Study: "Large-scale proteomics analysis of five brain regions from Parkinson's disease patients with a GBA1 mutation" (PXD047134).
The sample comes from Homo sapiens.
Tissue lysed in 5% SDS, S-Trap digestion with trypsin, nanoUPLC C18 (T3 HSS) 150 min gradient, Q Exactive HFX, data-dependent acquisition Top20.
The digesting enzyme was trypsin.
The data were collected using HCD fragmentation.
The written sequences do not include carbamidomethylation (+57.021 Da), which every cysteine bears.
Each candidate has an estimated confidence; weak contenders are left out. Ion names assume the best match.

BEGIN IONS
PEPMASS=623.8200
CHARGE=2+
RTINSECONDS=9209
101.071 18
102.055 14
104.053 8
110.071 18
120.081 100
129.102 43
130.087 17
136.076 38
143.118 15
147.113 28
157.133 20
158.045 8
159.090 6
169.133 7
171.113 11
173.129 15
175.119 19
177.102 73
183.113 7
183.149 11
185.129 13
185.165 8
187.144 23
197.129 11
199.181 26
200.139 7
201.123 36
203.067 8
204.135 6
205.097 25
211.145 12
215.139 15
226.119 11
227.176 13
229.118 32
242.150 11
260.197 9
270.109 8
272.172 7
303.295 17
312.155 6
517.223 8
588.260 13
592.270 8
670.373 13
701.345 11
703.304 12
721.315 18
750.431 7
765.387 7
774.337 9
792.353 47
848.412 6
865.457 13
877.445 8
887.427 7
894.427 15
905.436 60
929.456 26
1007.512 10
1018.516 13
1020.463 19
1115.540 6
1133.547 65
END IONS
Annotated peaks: y1 +K = 147.113, y8 = 1020.463, y9 +L = 1133.547, b2 +LL = 227.176, y1-H2O = 129.102, y1-NH3 = 130.087, y9-H2O = 1115.540, a2 = 199.181, Imm-E = 102.055, Imm-W = 159.090
Call: LLADEDWEKK (prob. 65%) or LLDAEDWEKK (prob. 25%)